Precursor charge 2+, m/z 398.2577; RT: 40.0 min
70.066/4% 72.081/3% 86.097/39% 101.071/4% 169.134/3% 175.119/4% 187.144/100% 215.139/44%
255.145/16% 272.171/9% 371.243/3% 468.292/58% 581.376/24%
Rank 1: TILPVPR - secure
Modifications: none
Formula: C37H66N10O9
Monoisotopic mass: 794.5014 Da
Cleavages seen: 5 of 6
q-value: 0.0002
Precursor neutral mass: 794.501 Da
Order not shown by the fragments: T1-I2
Ions assigned:
70.066/4% [immonium P] 72.081/3% [immonium V] 86.097/39% [immonium L/I] 101.071/4% [unassigned] 169.134/3% [unassigned] 175.119/4% [y1] 187.144/100% [a2] 215.139/44% [b2]
255.145/16% [y2-NH3] 272.171/9% [y2] 371.243/3% [y3] 468.292/58% [y4] 581.376/24% [y5]

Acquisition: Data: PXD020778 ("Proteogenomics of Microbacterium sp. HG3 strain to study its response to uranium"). The sample comes from Microbacterium sp. Sample details: strain: HG3. Peptides were produced with trypsin as the protease. Mass spectrometer: Q Exactive HF.